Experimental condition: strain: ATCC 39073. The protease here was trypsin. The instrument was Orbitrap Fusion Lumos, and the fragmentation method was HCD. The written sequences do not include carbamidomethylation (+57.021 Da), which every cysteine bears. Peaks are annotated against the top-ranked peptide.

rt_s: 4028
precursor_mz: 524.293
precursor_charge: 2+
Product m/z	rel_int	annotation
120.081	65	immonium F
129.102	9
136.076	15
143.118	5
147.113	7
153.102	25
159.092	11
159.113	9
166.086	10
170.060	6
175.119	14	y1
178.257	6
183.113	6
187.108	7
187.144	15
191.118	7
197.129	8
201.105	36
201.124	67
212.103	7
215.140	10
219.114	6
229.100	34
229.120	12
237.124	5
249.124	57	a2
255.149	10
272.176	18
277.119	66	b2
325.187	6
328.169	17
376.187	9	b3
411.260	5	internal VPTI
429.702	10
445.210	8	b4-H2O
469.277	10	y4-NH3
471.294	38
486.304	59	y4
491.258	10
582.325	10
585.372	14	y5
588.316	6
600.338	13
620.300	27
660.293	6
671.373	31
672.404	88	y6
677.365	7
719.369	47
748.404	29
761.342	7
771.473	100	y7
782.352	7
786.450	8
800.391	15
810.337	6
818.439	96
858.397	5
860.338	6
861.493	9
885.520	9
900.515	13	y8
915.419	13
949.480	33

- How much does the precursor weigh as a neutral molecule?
  Applying (m/z − 1.00728) × 2 yields 1046.571 Da.

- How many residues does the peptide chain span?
  Residues: 9.

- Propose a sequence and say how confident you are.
  1. FEVSVPTIR (confidence 99%)
Likely interfering peptide: DLFAEPNLK (2+, m/z 523.78): 147.113 [y1]; 229.120 [b2]; 471.294 [y4]; 600.338 [y5]; 671.373 [y6]; 818.439 [y7]